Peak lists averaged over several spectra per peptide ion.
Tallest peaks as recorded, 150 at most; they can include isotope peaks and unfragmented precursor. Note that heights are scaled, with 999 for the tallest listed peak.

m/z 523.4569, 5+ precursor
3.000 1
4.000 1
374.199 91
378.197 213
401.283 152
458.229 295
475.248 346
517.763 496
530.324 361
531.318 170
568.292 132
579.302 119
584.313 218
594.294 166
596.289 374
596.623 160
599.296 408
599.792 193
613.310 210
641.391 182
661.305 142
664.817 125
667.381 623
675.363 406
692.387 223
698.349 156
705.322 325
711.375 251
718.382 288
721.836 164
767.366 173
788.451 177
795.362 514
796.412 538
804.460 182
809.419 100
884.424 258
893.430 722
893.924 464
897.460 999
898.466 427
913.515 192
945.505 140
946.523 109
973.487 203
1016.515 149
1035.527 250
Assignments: {"401.283": "y3 +LLR", "530.324": "y4 +E", "667.381": "y5 +H", "796.412": "y6 +E", "897.460": "y7 +T", "517.763": "y8^2 +H", "599.296": "y9^2 +Y", "664.817": "y10^2 +M", "721.836": "y11^2 +N", "795.362": "y12^2 +F", "893.430": "y14^2 +PV", "767.366": "y18^3", "1016.515": "y8-H2O", "884.424": "y14-H2O^2", "374.199": "PYL internal", "378.197": "YLT internal", "458.229": "PVFN internal", "475.248": "PYLT internal", "531.318": "y4 iso1", "599.792": "y9^2 iso1", "893.924": "y14^2 iso1", "898.466": "y7 iso1"}
Peptide call: ESPYLTHPVFNMYHTEHELLR
Certainty: 99%
Next best: none
Molecular formula: C119H173N31O34S; Bonds covered: 12 of 20

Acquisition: The sample comes from Zea mays. Dissociation method: CID.